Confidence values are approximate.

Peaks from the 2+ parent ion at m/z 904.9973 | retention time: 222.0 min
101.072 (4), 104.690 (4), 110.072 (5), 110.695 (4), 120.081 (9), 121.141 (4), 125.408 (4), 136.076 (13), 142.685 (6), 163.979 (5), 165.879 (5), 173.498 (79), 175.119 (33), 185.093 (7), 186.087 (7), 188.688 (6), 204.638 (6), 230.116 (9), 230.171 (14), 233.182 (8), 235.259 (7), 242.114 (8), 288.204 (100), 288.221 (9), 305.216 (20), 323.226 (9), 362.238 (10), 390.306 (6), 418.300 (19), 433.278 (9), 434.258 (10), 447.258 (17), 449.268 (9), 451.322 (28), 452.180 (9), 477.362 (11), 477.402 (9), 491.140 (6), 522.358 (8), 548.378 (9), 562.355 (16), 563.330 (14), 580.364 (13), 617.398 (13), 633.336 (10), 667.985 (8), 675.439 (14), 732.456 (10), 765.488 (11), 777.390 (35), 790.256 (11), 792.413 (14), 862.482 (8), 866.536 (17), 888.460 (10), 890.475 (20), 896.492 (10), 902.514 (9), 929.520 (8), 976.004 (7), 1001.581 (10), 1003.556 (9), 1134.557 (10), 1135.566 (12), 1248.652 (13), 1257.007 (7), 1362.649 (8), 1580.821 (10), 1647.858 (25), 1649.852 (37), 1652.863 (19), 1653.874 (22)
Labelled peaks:
m/z 175.119: y1
m/z 288.204: y2
m/z 305.216: whole tag
m/z 362.238: b1
m/z 449.268: b2
m/z 562.355: b3
m/z 675.439: b4
m/z 732.456: b5
m/z 896.492: parent-NH3(2+)
m/z 1134.557: y10
m/z 1135.566: y10+i
Candidate sequences:
  (tmtpro)-GSLLGC(cam)SINISDIR | 99%
Elemental formula: C70[13C]7H134N20[15N]2O25S
Monoisotopic mass: 1807.9787 Da
Mass error: +0.8 ppm
Matched intensity: 25%
Species: Mus musculus
Observed mass: 1807.980 Da
Stretches of unproven order: C6-D12

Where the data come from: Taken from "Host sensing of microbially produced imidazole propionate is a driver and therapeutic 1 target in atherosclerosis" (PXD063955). Organism of origin: Mus musculus. The proteins were cleaved with trypsin. For these measurements the instrument was Orbitrap Fusion and fragmentation was done by HCD.